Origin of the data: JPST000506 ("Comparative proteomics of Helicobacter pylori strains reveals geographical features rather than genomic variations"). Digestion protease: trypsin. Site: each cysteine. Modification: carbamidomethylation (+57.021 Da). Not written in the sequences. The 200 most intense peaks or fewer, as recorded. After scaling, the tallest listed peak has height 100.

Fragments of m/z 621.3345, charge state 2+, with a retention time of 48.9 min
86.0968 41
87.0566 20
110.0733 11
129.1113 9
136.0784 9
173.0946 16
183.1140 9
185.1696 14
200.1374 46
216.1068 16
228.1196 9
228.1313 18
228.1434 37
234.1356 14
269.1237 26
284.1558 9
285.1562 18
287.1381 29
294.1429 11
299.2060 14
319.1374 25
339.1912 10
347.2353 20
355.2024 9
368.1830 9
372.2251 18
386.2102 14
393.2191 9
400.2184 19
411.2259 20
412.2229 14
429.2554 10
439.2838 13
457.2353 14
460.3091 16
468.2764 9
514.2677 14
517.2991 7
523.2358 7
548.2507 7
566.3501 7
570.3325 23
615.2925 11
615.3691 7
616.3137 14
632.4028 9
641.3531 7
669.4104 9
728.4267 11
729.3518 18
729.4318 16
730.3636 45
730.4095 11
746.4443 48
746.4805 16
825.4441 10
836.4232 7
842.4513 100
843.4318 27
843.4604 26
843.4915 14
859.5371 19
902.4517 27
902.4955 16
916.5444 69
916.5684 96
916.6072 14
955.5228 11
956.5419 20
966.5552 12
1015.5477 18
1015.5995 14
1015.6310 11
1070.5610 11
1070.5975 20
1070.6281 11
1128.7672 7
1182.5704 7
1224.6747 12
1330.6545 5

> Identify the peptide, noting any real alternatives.
1. ATNILNGFYTK (very strong)

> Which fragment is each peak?
86.0968: imm(L/I); 87.0566: imm(N); 136.0784: imm(Y); 173.0946: b2; 269.1237: b3-H2O; 285.1562: internal-LNG; 287.1381: b3; 372.2251: a4; 393.2191: y3-H2O; 400.2184: b4; 411.2259: y3; 729.3518: y6; 842.4513: y7; 843.4604: y7 M+1; 955.5228: y8

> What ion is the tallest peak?
At m/z 842.4513: y7, corresponding to the last 7 residues (LNGFYTK), charge 1+.